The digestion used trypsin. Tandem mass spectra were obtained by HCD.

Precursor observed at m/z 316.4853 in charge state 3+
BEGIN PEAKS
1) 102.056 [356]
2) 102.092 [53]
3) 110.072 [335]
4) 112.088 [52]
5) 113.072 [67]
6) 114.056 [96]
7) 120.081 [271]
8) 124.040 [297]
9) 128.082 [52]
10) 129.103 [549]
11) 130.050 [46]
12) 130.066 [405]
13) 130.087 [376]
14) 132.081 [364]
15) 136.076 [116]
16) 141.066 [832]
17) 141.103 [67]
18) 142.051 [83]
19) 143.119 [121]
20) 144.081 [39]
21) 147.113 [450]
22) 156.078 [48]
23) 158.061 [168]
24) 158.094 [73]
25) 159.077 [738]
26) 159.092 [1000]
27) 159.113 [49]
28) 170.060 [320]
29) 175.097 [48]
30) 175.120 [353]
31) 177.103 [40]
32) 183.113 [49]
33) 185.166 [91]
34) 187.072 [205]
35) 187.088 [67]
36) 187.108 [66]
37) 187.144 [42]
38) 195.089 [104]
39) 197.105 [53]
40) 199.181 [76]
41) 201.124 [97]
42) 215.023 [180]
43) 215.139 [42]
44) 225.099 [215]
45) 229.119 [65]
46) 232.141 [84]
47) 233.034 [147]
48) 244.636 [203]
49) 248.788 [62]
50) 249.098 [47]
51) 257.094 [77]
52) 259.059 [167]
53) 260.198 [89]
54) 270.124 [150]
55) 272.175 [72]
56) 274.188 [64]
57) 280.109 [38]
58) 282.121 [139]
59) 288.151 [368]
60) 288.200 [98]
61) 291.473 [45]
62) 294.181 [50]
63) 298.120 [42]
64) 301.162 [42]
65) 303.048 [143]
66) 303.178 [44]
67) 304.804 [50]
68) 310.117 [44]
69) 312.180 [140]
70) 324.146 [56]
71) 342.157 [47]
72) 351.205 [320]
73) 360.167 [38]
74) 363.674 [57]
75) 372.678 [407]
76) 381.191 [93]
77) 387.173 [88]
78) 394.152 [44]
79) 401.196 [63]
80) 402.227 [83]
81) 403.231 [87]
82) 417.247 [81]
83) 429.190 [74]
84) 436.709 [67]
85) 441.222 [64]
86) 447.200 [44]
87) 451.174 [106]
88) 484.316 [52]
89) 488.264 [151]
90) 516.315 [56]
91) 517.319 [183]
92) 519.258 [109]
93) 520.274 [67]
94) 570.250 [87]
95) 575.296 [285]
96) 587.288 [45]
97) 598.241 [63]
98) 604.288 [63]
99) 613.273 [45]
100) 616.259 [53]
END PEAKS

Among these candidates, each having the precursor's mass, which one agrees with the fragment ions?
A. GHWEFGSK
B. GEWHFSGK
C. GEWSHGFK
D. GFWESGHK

C, namely GEWSHGFK. Per candidate, the matched b and y ions number 2 for A, 5 for B, 9 for C and 1 for D.

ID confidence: very strong, 99%
Identified fragments:
102.056: imm(E)
110.072: imm(H)
120.081: imm(F)
129.103: y1-H2O
130.087: y1-NH3
147.113: y1
159.077: a2
159.092: imm(W)
187.072: b2
244.636: y4 2+
282.121: SHG internal
288.151: y5 2+
294.181: y2
342.157: HGF internal
351.205: y3
372.678: y6-NH3 2+
381.191: y6 2+
429.190: SHGF internal
436.709: y7-H2O 2+
488.264: y4
575.296: y5